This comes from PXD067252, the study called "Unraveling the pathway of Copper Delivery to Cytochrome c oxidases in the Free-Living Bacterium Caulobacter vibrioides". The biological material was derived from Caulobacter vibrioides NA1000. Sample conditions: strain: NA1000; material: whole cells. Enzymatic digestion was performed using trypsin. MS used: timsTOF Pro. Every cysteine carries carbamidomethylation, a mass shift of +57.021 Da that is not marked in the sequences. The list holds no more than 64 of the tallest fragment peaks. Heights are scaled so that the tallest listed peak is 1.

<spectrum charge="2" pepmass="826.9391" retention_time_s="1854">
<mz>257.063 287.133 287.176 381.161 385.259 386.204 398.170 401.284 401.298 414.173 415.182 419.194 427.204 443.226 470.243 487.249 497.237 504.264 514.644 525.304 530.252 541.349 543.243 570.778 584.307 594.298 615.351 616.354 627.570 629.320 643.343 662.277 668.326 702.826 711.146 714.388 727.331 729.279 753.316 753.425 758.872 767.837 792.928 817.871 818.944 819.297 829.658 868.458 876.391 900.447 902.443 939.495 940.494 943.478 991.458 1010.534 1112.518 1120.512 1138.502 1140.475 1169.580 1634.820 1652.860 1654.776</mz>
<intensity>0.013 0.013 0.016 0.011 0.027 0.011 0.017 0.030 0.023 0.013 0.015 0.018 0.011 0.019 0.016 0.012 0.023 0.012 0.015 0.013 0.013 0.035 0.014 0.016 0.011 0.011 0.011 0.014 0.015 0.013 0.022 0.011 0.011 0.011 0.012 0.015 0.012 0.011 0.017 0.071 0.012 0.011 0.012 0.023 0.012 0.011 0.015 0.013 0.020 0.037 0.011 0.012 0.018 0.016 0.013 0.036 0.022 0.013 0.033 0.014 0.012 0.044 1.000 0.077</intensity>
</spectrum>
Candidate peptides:
* KDAAGSIAADPDGVIPR - 99%
Modified residues: none
Molecular formula: C70H117N21O25
Error: +6.5 ppm
Matched intensity: 64%
Bond coverage: 9 of 16
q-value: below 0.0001
From protein: Delta-aminolevulinic acid dehydratase (CCNA_01409, A0A0H3C809)
Protein positions: 92-108
Taxon: Caulobacter vibrioides
Neutral mass: 1651.864 Da
Peak annotations:
y3	385.259
y5	541.349
y7	753.425
y8	868.458
y9	939.495
y9 2+	470.243
y10	1010.534
b4	386.204
b5	443.226
b6	530.252
b7	643.343
b8	714.388
b10	900.447
b12	1112.518
a3	287.176
a7	615.351
precursor	1652.860